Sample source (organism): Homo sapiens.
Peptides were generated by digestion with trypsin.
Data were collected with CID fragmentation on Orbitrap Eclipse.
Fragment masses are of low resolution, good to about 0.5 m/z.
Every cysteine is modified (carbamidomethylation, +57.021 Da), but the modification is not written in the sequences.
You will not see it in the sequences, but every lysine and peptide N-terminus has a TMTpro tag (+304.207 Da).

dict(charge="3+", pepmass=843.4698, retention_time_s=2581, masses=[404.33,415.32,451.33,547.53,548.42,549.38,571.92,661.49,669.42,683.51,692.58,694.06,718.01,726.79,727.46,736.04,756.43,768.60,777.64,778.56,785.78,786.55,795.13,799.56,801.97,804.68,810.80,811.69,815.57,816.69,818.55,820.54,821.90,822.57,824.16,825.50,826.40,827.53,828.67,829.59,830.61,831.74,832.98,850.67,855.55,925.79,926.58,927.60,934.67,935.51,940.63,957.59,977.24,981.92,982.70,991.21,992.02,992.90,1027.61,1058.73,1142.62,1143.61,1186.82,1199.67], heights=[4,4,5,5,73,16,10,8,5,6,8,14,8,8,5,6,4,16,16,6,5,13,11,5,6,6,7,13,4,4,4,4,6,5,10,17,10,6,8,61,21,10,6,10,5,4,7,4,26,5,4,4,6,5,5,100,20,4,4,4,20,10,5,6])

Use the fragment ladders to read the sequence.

Taking the precursor at m/z 843.4698 with its charge of 3+, we get a neutral mass of 2527.388 Da.

The y-ion series, read from the C-terminus, with a start of 19.018 (water plus a proton):
y1 451.33: +432.31 = K(+304.21)
y2 548.42: +97.09 = P
y3 661.49: +113.07 = L/I
y5 829.59: +168.10 = perhaps A + P (order unknown)
y6 957.59: +128.00 = Q
y7 1058.73: +101.14 = T
Between the last y ion and the whole peptide (MH+): 1469.66 = a stretch that the mass alone does not identify

The b series goes from the N-terminus, and its starting value is a proton (1.007):
b1 404.33: +403.32 = V with the terminal +304.21
b3 669.42: +265.09 = perhaps H + Q (order unknown)
b4 756.43: +87.01 = S
b5 855.55: +99.12 = V
b6 926.58: +71.03 = A
b7 1027.61: +101.03 = T
b8 1142.62: +115.01 = D
b9 1199.67: +57.05 = G

Joining the ladders at b 1199.67 and y 1058.73: 271.00 = perhaps D + R (order unknown)

That gives V{265.09}SVATDG{271.00}TQ{168.10}LPK; these steps do not settle the rest. Any L could be I.

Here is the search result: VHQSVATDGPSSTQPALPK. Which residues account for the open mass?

HQ weighs 265.117, for the gap of 265.09.
PSS weighs 271.117, for the gap of 271.00.
PA weighs 168.090, for the gap of 168.10.
Its calculated mass is 2527.389 Da, and the precursor gives 2527.388.

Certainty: 0.99
Matched peaks: 404.33 = b1 | 451.33 = y1 | 548.42 = y2 | 549.38 = y2 M+1 | 571.92 = b8++ | 661.49 = y3 | 669.42 = b3 | 692.58 = b11++ | 694.06 = y11++ | 736.04 = b12++ | 756.43 = b4 | 777.64 = b13-H2O++ | 786.55 = b13++ | 801.97 = y13++ | 811.69 = y5-H2O | 828.67 = y14-H2O++ | 829.59 = y5 | 830.61 = y5 M+1 | 850.67 = b14++ | 855.55 = b5 | 926.58 = b6 | 927.60 = b6 M+1 | 934.67 = b16++ | 940.63 = y6-NH3 | 957.59 = y6 | 991.21 = b17++ | 1027.61 = b7 | 1058.73 = y7 | 1142.62 = b8 | 1143.61 = b8 M+1 | 1199.67 = b9